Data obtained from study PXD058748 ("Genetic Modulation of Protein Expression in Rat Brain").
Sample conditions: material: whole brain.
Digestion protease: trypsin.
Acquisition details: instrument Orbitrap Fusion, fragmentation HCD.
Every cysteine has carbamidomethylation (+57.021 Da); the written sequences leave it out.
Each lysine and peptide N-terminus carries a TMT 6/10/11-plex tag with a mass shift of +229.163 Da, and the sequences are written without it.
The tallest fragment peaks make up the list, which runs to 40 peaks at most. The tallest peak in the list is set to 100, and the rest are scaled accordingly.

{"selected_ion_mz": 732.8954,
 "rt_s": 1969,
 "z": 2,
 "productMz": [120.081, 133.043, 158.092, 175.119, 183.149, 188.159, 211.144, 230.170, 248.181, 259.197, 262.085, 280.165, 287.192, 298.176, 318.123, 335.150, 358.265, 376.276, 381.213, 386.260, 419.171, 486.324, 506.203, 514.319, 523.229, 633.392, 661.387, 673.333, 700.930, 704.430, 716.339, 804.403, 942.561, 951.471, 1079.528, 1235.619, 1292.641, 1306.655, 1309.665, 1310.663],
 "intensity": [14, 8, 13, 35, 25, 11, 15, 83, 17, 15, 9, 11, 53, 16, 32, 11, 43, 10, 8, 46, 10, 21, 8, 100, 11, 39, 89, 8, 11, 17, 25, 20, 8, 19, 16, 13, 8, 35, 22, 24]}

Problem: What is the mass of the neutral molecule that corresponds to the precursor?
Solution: The value is 1463.776 Da, the product of (m/z − 1.00728) and 2.

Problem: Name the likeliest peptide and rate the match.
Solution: GVQFAPLSTCR
P(correct): 0.99

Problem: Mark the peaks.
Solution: y1 = 175.119 | y2 = 335.150 | y4 = 523.229 | y7 = 804.403 | y8 = 951.471 | y9 = 1079.528 | b1 = 287.192 | b2 = 386.260 | b3 = 514.319 | b4 = 661.387 | b7 = 942.561 | y1-NH3 = 158.092 | y2-NH3 = 318.123 | y3-NH3 = 419.171 | y4-NH3 = 506.203 | y6-NH3 = 716.339 | a1 = 259.197 | a2 = 358.265 | a3 = 486.324 | a4 = 633.392 | PL-CO internal = 183.149 | PL internal = 211.144 | TC internal = 262.085 | PLS-H2O internal = 280.165 | PLS internal = 298.176 | F immonium = 120.081 | C(cam) immonium = 133.043 | intact tag = 230.170

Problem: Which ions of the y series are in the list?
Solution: y1, y2, y4, y7, y8 and y9.